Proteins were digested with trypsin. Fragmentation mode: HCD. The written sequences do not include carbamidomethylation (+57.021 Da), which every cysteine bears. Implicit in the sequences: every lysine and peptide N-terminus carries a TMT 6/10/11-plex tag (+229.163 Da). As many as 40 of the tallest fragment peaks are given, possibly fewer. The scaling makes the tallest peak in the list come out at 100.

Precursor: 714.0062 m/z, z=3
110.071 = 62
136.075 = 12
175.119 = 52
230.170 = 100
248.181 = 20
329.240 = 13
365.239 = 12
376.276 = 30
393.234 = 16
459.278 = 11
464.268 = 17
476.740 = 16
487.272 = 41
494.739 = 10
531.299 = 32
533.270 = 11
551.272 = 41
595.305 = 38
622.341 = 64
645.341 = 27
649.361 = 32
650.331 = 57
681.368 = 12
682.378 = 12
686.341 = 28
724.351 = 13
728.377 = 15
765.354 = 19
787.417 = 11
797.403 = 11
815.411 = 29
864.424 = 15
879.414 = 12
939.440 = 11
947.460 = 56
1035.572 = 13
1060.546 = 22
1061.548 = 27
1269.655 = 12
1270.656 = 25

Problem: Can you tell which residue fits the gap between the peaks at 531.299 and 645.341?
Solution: Peak-to-peak difference 114.042; matches asparagine (N), residue mass 114.043.

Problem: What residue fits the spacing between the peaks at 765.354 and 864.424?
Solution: The gap comes to 99.070. The residue that fits is valine (V), residue mass 99.068.

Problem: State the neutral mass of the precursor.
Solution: Multiplying (m/z − 1.00728) by 3 gives a neutral mass of 2138.997 Da.

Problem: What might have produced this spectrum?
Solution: VSDNM[+15.9949]SHLM[+15.9949]VDFAQER
Conf.: confident

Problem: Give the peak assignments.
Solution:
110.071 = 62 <immonium H>
136.075 = 12 <unknown>
175.119 = 52 <y1>
230.170 = 100 <whole tag>
248.181 = 20 <unknown>
329.240 = 13 <b1>
365.239 = 12 <unknown>
376.276 = 30 <unknown>
393.234 = 16 <unknown>
459.278 = 11 <unknown>
464.268 = 17 <unknown>
476.740 = 16 <unknown>
487.272 = 41 <unknown>
494.739 = 10 <unknown>
531.299 = 32 <b3>
533.270 = 11 <unknown>
551.272 = 41 <unknown>
595.305 = 38 <unknown>
622.341 = 64 <unknown>
645.341 = 27 <b4>
649.361 = 32 <unknown>
650.331 = 57 <y5>
681.368 = 12 <unknown>
682.378 = 12 <unknown>
686.341 = 28 <unknown>
724.351 = 13 <unknown>
728.377 = 15 <b5-CH4SO>
765.354 = 19 <y6>
787.417 = 11 <unknown>
797.403 = 11 <unknown>
815.411 = 29 <b6-CH4SO>
864.424 = 15 <y7>
879.414 = 12 <b6>
939.440 = 11 <unknown>
947.460 = 56 <y8-CH4SO>
1035.572 = 13 <unknown>
1060.546 = 22 <y9-CH4SO>
1061.548 = 27 <y9-CH4SO M+1>
1269.655 = 12 <unknown>
1270.656 = 25 <unknown>

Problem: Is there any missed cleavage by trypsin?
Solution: Count: 0.

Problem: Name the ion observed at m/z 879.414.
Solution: m/z 879.414 corresponds to b6, i.e. the first 6 residues (VSDNMS), charge 1+.

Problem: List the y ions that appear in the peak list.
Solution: y1, y5, y6 and y7.

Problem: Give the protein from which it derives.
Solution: Fibronectin type III and SPRY domain-containing protein 1 (FSD1, Q9BTV5, Homo sapiens), residues 138 to 153 (shared; other genes: 1).